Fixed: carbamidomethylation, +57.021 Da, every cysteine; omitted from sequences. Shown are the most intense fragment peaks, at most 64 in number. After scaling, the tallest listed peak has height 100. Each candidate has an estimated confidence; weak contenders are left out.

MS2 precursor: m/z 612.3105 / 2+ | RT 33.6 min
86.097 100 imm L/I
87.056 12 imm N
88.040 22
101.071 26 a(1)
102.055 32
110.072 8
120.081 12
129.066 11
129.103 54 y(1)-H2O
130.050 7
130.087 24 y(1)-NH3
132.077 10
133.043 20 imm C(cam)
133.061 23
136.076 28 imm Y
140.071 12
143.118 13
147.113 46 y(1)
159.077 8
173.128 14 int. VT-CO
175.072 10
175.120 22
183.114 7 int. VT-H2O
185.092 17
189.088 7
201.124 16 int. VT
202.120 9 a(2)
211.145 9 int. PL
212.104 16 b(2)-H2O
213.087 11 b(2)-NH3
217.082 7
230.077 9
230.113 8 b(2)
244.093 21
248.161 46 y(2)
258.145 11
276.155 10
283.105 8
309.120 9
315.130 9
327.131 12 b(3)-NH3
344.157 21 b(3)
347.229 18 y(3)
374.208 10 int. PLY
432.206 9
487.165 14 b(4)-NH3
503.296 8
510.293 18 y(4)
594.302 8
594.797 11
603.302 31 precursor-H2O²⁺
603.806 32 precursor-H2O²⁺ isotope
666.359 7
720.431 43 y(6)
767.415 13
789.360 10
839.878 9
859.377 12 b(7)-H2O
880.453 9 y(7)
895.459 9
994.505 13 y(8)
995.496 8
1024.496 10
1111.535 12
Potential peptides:
1. QTNCPLYVTK: 99%
Calculated mass: 1222.6016 Da | Share of listed intensity explained: 62% | Bond coverage: 7 of 9 | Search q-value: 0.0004 | Measured neutral mass: 1222.606 Da | Cleavage: one end was not made by the enzyme | Stretches of unproven order: Q1-T2, P5-L6

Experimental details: Material from Mus musculus was analysed. Recorded for this sample: material: brain tryptic digest; dose: 100 ng peptide injected. Peptides were generated by digestion with trypsin. Setup: Q Exactive, HCD.